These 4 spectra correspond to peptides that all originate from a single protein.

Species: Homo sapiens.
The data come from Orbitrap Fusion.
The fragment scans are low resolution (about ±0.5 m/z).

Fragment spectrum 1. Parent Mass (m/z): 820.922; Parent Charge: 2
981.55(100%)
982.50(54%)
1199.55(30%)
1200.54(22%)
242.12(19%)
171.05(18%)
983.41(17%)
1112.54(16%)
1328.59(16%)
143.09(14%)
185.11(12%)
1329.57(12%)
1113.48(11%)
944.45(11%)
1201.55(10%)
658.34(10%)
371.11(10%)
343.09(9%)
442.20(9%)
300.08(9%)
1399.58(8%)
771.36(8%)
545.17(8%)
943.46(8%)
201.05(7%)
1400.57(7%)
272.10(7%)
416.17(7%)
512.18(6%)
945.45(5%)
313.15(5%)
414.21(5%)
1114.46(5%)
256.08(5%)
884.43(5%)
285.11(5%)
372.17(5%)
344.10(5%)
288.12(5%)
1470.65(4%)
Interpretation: VAAAESMPLLLEC(cam)AR(+10) (0.99)
Annotation:
a2	143.09
b2	171.05
y1	185.11
b3	242.12
y2	256.08
a4	285.11
b4	313.15
a5	414.21
y3	416.17
b5	442.20
b6-NH3	512.18
y4	545.17
y5	658.34
y6	771.36
y7	884.43
y8	981.55
y8 isotope	982.50
y9	1112.54
y9 isotope	1113.48
y10	1199.55
y10 isotope	1200.54
y11	1328.59
y11 isotope	1329.57
y12	1399.58
y12 isotope	1400.57
y13	1470.65

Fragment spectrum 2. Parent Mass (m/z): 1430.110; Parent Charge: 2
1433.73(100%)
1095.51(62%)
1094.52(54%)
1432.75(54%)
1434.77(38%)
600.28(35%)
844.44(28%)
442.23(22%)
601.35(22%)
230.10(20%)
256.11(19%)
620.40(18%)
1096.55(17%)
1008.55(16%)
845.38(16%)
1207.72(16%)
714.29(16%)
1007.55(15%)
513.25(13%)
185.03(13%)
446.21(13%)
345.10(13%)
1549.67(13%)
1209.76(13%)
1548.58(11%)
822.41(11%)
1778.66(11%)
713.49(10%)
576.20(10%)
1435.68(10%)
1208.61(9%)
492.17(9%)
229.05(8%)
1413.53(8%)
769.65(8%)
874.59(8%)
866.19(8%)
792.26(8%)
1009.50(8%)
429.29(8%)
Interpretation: TQTDFNDMEDDDPQISYMISAWAR(+10) (0.99)
Annotation:
y1	185.03
b2	230.10
y2	256.11
b4-NH3	429.29
y3	442.23
b4	446.21
y4	513.25
b5-NH3	576.20
y5	600.28
y6	713.49
b7	822.41
y7	844.44
y7 isotope	845.38
y8	1007.55
y9	1094.52
y10 or y20++	1207.72
y12	1432.75

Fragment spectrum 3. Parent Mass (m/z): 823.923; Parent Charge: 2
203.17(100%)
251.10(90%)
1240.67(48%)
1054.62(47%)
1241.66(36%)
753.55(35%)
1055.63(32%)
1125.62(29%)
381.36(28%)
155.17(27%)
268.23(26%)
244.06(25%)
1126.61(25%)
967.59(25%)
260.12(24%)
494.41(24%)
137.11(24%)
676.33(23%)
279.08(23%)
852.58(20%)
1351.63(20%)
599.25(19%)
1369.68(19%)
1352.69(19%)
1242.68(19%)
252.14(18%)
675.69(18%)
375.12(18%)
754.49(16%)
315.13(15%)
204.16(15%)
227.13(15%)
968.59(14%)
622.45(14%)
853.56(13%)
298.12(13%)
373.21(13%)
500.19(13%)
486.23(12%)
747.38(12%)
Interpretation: FMQDASDVMQLLLK(+8) (0.99)
Annotation:
y1-H2O	137.11
y1	155.17
a2	251.10
y2	268.23
b2	279.08
y3	381.36
y4	494.41
y5	622.45
y6	753.55
y6 isotope	754.49
y7	852.58
y7 isotope	853.56
y8	967.59
y8 isotope	968.59
y9	1054.62
y9 isotope	1055.63
y10	1125.62
y10 isotope	1126.61
y11	1240.67
y11 isotope	1241.66
a12 or y12-NH3	1351.63

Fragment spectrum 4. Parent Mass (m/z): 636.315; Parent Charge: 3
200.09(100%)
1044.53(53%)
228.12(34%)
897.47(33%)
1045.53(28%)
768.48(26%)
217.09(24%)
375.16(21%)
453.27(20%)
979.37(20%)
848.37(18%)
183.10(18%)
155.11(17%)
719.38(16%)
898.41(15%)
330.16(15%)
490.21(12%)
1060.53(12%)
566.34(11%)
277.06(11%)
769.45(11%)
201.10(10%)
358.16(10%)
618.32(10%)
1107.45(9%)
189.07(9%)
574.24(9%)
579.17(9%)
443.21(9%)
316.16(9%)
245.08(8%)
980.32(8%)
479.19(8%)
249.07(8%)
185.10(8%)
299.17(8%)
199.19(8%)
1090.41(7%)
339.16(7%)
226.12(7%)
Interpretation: SELLMIIQMETQSSMR(+10) (0.99)
Annotation:
y1	185.10
a2	189.07
b2-H2O	199.19
b2	217.09
y2-NH3	299.17
y2	316.16
b3	330.16
b4	443.21
y4	490.21
b5	574.24
y5	618.32
y6	719.38
y7	848.37
y8	979.37
y8 isotope	980.32
y9-NH3	1090.41
y9	1107.45

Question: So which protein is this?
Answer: Importin-5 (IPO5, O00410).

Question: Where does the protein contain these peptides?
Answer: SELLMIIQMETQSSMR (91-106), FMQDASDVMQLLLK (573-586), TQTDFNDMEDDDPQISYMISAWAR (587-610), VAAAESMPLLLECAR (721-735).

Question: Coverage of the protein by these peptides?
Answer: 6% coverage, from 69 of 1097 residues.